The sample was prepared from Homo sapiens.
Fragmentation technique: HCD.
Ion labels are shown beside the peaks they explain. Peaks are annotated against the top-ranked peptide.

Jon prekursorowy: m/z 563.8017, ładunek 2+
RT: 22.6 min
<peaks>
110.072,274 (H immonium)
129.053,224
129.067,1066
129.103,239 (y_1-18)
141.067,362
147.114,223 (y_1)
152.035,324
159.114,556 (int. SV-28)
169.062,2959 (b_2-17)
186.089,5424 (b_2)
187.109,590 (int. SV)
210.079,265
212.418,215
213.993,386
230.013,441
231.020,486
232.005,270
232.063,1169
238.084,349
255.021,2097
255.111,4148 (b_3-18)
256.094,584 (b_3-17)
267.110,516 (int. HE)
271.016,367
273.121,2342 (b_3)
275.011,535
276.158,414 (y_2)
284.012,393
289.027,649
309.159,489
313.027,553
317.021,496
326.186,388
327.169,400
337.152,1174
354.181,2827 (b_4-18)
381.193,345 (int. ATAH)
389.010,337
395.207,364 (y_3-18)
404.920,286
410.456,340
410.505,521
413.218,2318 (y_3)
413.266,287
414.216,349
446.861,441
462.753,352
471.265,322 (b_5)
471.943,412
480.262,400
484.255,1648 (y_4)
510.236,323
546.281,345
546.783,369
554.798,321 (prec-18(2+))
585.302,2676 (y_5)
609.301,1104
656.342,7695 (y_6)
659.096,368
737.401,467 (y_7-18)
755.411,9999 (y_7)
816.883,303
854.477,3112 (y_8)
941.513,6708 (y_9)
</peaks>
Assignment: GQSVVATAHEK 99%
PTMs: none; Chemical formula: C47H79N15O17; Theoretical neutral mass: 1125.5778 Da; Mass error: +9.8 ppm; Intensity explained: 74%; Backbone bonds with an ion: 9 of 10; From protein: Amyloid-beta A4 precursor protein-binding family A member 2 (APBA2, Q99767); Protein's organism: Homo sapiens; Observed mass: 1125.589 Da